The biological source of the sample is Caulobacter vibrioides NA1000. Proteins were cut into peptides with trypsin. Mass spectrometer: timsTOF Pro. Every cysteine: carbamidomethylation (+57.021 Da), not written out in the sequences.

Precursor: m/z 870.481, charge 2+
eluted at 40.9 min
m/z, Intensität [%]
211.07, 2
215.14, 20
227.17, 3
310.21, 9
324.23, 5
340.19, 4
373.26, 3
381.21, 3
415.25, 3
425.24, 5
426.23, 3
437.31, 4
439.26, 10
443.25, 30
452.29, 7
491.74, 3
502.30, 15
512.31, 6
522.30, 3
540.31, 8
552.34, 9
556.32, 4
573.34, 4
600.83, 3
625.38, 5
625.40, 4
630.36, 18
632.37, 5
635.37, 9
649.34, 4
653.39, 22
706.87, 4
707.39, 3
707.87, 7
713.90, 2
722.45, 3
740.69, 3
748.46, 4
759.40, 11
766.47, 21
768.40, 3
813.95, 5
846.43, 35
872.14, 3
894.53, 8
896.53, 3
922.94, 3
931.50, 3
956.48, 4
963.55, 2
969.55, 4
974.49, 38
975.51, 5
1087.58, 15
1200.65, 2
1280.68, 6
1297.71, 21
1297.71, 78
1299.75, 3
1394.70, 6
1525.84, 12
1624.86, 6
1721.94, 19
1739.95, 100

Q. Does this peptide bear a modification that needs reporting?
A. No modifications to list.

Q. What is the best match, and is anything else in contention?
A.
1. LTIDPLLQSEGAEVVR (0.99)

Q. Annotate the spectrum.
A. 215.14 (b_2), 310.21 (b_3-18), 324.23 (internal PLL), 373.26 (y_3), 415.25 (a_4), 425.24 (b_4-18), 439.26 (internal IDPL), 443.25 (b_4), 502.30 (y_4), 512.31 (a_5), 522.30 (b_5-18), 540.31 (b_5), 556.32 (y_5-17), 573.34 (y_5), 600.83 (y_11^2), 630.36 (y_6), 635.37 (b_6-18), 653.39 (b_6), 706.87 (y_13^2), 748.46 (b_7-18), 759.40 (y_7), 766.47 (b_7), 813.95 (y_15^2), 846.43 (y_8), 894.53 (b_8), 956.48 (y_9-18), 963.55 (b_9-18), 974.49 (y_9), 1087.58 (y_10), 1200.65 (y_11), 1280.68 (y_12-17), 1297.71 (y_12), 1525.84 (y_14), 1739.95 (parent)

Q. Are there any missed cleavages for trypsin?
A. The peptide contains none.

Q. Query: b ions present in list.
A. b2, b4, b5, b6, b7 and b8.

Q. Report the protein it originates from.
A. Multimodular transpeptidase-transglycosylase PbpC (pbpC, A0A0H3CES2), residues 372 to 387.